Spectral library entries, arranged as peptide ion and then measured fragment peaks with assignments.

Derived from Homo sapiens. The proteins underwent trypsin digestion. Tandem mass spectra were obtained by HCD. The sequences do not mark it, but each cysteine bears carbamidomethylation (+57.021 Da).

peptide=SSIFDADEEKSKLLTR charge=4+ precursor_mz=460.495
101.071 3
102.055 20 imm. E
104.053 4
110.071 8
120.081 100 imm. F
129.066 10
129.102 28
130.086 4
133.043 4
136.075 27
137.103 4
137.116 21
143.118 4
144.080 13
147.076 20 a2+
147.113 5
155.128 6
157.133 6
159.076 7 int. DA-CO
159.091 5
173.128 27 int. SI-CO
175.071 15 b2+
175.118 9 y1+
177.101 4
185.128 6
185.164 7
187.071 5 int. DA
187.107 5
197.128 6
201.123 13 int. SI
205.096 4
217.098 4
229.117 3
233.164 22 int. IF-CO
235.107 11 int. FD-CO
251.102 7
261.159 5 int. IF
263.102 12 int. FD
270.145 7 b3-H2O+
276.166 5 y2+
279.097 5
389.251 7 y3+
468.916 5 y12+++
487.804 5 y8++
502.337 6 y4+
517.938 14 y13+++
541.280 7
543.320 6 y9-H2O++
552.329 7 y9++
560.268 8
578.860 3
606.264 4
609.835 15 y10++
625.832 6
630.423 4 y5+
636.360 4 y11-H2O++
645.354 30 y11++
693.865 4 y12-H2O++
694.364 4 y12-NH3++
702.869 44 y12++
717.464 10 y6+
742.377 7
776.402 25 y13++
845.553 6 y7+
Est. probability: 0.99

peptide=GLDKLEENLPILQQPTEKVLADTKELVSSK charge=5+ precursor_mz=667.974
101.071 7 imm. Q
102.055 6 imm. E
120.081 14
129.102 27 y1-H2O+
136.075 7
143.118 23 a2+
147.112 7 y1+
171.113 13 b2+
183.149 50 int. LP-CO
187.144 7
199.180 7 int. IL-CO
201.124 5
211.144 33 int. LP
215.139 6
227.175 11 int. IL
234.145 5 y2+
239.093 5
242.149 12 int. LQ
257.124 6 int. QQ
321.175 9 y3+
324.227 9 int. LPI
355.069 12
359.027 25
370.209 5 int. LQQ
429.088 22
446.260 29 y8++
450.227 12 b8++
452.287 7 int. PILQ
484.256 7
492.770 10
504.763 7
506.768 8 b9++
527.320 5 b5+
567.828 6
577.576 5
580.346 11 int. PILQQ
581.831 45
582.081 63
619.344 6
656.358 6 b6+
661.696 6
662.028 13
705.393 25 y19+++
717.402 9
729.337 8
743.087 10 y20+++
769.452 5
769.767 7
775.440 100 y21+++
785.402 14 b7+
854.449 5
872.987 26 y16++
882.416 16 b8-NH3+
899.445 44 b8+
928.510 11 y17-NH3++
937.015 9 y17++
992.535 6 y18-NH3++
995.500 8 b9-NH3+
1001.046 7 y18++
1008.520 6
1012.530 15 b9+
1057.587 16 y19++
1077.574 8 y10+
1190.663 6 y11+
Est. probability: 0.99

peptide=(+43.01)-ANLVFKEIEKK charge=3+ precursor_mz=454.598
97.673 3
102.056 11 imm. E
110.072 6
113.071 6
115.050 28 b1+
120.081 39 imm. F
129.102 100 y1-H2O+
130.065 3
130.086 26 y1-NH3+
131.081 13
136.076 18
141.066 10
145.061 6
147.113 36 y1+
158.092 3
159.078 11
159.092 10
159.113 8
169.061 6
173.056 6
173.070 5
175.119 6
183.113 3
185.165 11
186.088 21
186.123 3
187.108 3
200.139 21
204.134 17
211.108 3
219.149 7
228.134 12
229.093 13 b2+
240.134 15
254.148 6
275.207 14 y2+
276.171 9
294.181 10
314.182 3 a3+
327.202 6 int. NLV
353.218 9
380.697 7
386.237 6 y3-H2O+
404.249 3 y3+
405.211 4 int. FKE
417.700 7
446.717 9
452.264 3 y7-H2O++
461.274 14 y7++
500.271 6 int. KEIE
510.806 7 y8++
517.331 3 y4+
523.337 3
531.151 3
537.277 8
567.349 3 y9++
628.363 6 y5-H2O+
646.373 15 y5+
647.335 3
652.304 13
751.373 3
774.469 13 y6+
775.443 6
921.542 13 y7+
Est. probability: 0.99

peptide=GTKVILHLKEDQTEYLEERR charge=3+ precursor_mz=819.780
110.072 8 imm. H
129.103 63
129.112 4
136.076 5 imm. Y
166.114 4 y2++
175.120 17 y1+
230.151 4 int. TK
230.636 4 y3++
251.151 8 int. LH
269.161 4 b3-H2O+
287.172 11 b3+
331.220 15 y2+
364.235 4 int. ILH
368.231 19 b4-H2O+
382.247 4
386.242 44 b4+
433.231 5 y6++
481.318 4 b5-H2O+
499.328 22 b5+
603.802 4
612.306 28 y9++
612.413 14 b6+
626.837 28
649.315 4
669.822 9 y10++
691.368 5
724.394 21 y17+++
734.343 10 y11++
749.468 12 b7+
750.458 4
751.388 4
767.089 30 y18+++
767.566 4
767.752 23
798.391 23 y12++
800.772 4 y19+++
805.438 10
808.100 9
813.777 30 precursor-H2O+++
854.931 34 y13++
855.433 41 y13++ iso1
862.556 10 b8+
865.446 4 y6+
914.945 14 y14-NH3++
923.463 79 y14++
923.962 100 y14++ iso1
971.513 4
972.495 4
980.004 78 y15++
993.529 5
1028.026 14 y16-NH3++
1036.549 80 y16++
1064.555 5
1086.079 41 y17++
1086.581 63 y17++ iso1
1142.598 4
1150.137 4 y18++
1150.619 5
1151.601 4
1160.594 4
1223.603 9 y9+
1224.590 5
1234.709 8 b11+
2377.186 4
Est. probability: 0.99